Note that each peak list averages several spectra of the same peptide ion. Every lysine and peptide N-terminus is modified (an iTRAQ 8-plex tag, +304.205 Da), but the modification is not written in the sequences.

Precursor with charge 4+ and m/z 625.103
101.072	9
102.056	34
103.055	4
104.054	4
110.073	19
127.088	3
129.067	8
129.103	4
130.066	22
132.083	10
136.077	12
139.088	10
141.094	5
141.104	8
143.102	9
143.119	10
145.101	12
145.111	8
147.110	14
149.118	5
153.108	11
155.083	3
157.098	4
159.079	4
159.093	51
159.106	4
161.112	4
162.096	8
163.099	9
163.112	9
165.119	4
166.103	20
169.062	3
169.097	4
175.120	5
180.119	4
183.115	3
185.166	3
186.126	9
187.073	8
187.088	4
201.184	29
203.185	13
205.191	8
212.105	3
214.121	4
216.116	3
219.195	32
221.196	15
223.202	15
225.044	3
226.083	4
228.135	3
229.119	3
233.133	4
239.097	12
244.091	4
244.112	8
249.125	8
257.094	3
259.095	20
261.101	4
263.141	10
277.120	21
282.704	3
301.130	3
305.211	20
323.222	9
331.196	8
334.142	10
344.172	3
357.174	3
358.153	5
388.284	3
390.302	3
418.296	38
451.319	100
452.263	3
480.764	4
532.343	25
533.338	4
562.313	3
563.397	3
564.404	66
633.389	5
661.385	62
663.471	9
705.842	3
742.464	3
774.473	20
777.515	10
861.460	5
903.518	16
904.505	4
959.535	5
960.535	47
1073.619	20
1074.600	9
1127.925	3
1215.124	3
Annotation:
| m/z | ion |
|---|---|
| 101.072 | internal GA-CO |
| 102.056 | immonium E |
| 129.067 | internal GA |
| 159.079 | internal EG-CO |
| 159.093 | immonium W |
| 169.062 | internal EG-H2O |
| 186.126 | internal NV-CO |
| 187.073 | internal EG |
| 214.121 | internal NV |
| 216.116 | internal GW-CO |
| 226.083 | internal NE-H2O |
| 244.091 | internal NE |
| 244.112 | internal GW |
| 249.125 | internal FE-CO |
| 277.120 | internal FE |
| 282.704 | y2²⁺ |
| 301.130 | internal WN |
| 305.211 | whole tag |
| 334.142 | internal FEG |
| 357.174 | internal NEL |
| 358.153 | internal GWN |
| 390.302 | a1 |
| 418.296 | b1 |
| 451.319 | y1 |
| 532.343 | b2 |
| 533.338 | b2 isotope |
| 564.404 | y2 |
| 633.389 | a3 |
| 661.385 | b3 |
| 663.471 | y3 |
| 774.473 | b4 |
| 777.515 | y4 |
| 903.518 | b5 |
| 960.535 | b6 |
| 1073.619 | b7 |
Leading candidate: INELEGIFEGAGWNVIK
Probability correct: 99%
Elemental formula: C101[13C]14H181N27[15N]2O32; Calculated mass: 2496.3838 Da; Share of listed intensity explained: 57%; Cleavages seen: 11 of 16; Species: Escherichia coli

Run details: The sample material stems from Escherichia coli. Fragmentation method: HCD.